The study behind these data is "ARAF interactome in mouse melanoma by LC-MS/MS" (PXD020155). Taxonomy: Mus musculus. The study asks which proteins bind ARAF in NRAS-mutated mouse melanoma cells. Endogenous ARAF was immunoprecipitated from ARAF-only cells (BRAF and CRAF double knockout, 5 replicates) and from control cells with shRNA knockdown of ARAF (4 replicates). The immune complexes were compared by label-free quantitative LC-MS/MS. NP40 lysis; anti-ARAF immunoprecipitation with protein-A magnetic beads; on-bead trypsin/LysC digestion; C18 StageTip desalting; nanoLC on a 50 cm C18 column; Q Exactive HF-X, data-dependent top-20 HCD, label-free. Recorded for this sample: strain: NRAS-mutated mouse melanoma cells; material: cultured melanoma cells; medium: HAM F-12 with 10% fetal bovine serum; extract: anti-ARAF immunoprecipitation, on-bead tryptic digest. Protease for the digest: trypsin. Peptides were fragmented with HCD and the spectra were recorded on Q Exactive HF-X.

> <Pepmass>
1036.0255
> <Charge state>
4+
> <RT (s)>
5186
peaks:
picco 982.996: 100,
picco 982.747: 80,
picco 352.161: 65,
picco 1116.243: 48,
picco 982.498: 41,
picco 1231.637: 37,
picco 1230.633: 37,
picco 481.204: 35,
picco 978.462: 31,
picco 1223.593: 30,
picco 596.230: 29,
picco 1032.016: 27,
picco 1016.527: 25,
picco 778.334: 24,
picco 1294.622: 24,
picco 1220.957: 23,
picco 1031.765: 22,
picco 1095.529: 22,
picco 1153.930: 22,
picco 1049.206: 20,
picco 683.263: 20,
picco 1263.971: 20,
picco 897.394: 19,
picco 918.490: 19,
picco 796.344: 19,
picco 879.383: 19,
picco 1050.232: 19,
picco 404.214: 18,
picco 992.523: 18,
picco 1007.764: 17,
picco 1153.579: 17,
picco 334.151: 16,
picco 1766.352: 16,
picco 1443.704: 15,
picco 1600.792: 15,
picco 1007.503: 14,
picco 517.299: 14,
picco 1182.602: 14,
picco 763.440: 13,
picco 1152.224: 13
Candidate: DVHEDSLTVVFENNWQPERQVPFNEVRLPPPPDIK
Match confidence: 90%
Modified residues: none; Chemical formula: C187H282N50O57; Calculated monoisotopic mass: 4140.0705 Da; Error: +0.6 ppm; Matched intensity: 59%; Bond coverage: 11 of 34; Source protein: RNA-binding protein FXR1 (Fxr1, Q61584); Location: 22-56; Species: Mus musculus; Order taken from the database: D1-V2, F11-L28, P29-D33, I34-K35
Assignments:
763.44,y7
1049.21,y26(3+)
1220.96,y31(3+)
1263.97,y32(3+)
982.50,y33(4+)
352.16,b3
481.20,b4
596.23,b5
683.26,b6
796.34,b7
897.39,b8
1095.53,b10
1294.62,b33(3+)
334.15,b3-H2O
778.33,b7-H2O
879.38,b8-H2O
1031.77,parent-NH3(4+)
982.75,y33(4+) iso1
983.00,y33(4+) iso2
1032.02,parent-NH3(4+) iso1